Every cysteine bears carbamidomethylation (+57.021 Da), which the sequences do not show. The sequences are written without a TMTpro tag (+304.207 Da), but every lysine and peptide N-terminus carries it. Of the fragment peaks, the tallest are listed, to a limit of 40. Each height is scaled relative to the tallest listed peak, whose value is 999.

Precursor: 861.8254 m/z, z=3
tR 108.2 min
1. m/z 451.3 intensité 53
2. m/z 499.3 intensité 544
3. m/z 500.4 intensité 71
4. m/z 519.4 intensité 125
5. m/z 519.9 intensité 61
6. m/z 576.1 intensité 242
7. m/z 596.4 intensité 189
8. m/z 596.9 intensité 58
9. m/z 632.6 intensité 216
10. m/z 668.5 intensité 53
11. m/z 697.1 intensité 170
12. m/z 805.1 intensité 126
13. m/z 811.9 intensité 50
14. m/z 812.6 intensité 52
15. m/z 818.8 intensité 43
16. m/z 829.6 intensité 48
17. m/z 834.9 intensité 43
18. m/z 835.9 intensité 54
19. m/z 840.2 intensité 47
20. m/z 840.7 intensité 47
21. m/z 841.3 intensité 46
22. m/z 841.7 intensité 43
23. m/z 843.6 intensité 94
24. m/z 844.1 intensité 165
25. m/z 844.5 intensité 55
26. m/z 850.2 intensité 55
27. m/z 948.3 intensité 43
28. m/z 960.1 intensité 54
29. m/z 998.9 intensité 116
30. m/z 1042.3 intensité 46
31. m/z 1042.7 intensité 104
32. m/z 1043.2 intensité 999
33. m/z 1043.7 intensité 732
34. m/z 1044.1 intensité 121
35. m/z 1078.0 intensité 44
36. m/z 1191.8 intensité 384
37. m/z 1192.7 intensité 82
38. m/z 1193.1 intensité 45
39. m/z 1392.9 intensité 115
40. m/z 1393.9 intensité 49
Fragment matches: 499.3: y5+ | 1191.8: y8+ | 596.4: y8++ | 519.4: b7++ | 576.1: b8++ | 632.6: b9++ | 1392.9: b10+ | 697.1: b10++ | 1043.2: b13++ | 1192.7: y8+ 13C | 1393.9: b10+ 13C
Leading candidate: VNTFSALLLEPYKPPSAQ - uncertain
Measured neutral mass: 2582.454 Da

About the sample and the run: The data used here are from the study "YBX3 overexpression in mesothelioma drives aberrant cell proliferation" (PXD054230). Material from Homo sapiens was analysed. The sample was digested using trypsin. Peptides were fragmented with CID and the spectra were recorded on Orbitrap Fusion Lumos. Fragment tolerance: 0.5 m/z.